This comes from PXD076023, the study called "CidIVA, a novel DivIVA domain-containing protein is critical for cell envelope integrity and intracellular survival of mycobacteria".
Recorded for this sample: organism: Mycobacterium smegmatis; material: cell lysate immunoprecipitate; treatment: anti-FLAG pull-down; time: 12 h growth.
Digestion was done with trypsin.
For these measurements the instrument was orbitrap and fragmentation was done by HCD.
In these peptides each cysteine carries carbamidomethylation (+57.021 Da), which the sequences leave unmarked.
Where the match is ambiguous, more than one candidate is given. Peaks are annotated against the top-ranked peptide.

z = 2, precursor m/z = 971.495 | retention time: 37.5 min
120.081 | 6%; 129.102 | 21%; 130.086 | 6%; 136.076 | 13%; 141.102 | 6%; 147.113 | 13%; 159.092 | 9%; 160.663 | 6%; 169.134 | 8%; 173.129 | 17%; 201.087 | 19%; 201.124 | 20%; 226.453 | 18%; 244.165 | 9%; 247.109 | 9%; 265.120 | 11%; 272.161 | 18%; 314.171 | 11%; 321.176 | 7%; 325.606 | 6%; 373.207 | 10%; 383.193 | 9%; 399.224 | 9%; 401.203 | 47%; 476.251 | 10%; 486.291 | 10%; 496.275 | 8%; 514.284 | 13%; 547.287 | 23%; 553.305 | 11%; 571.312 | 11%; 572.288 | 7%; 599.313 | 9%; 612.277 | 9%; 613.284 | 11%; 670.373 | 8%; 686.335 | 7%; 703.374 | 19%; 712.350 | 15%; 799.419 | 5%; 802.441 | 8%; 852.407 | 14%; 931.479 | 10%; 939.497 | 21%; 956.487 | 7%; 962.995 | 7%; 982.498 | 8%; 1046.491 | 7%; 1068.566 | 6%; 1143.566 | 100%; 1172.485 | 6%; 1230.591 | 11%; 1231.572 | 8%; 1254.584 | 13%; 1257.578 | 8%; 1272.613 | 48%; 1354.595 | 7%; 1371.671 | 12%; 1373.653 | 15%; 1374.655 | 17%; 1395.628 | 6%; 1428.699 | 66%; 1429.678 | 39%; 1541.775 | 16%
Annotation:
y12 1143.566
y15 1428.699
y13 1272.613
b4 401.203
y6 547.287
y1-H2O 129.102
b2 201.124
y8 703.374
int AE 201.087
b3 272.161
a2 173.129
y16 1541.775
y13-H2O 1254.584
y1 147.113
b5 514.284
y14 1371.671
b6-H2O 553.305
int LAE 314.171
b6 571.312
a5 486.291
y10 931.479
y5 476.251
a4 373.207
b4-H2O 383.193
int EIGV 399.224
a3 244.165
y9 802.441
b7 670.373
b5-H2O 496.275
y14^2 686.335
y11 1046.491
y12^2 572.288
precursor-NH3^2 962.995
y1-NH3 130.086
b8 799.419
Peptide candidates:
  SLAEIGVEPDEVGVANAGSK: 0.99
Monoisotopic mass: 1940.9691 Da
Cleavages seen: 14 of 19
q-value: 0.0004
Specificity: one end was not made by the enzyme
Residues whose order the peaks leave open: S1-L2, G13-V14, N16-S19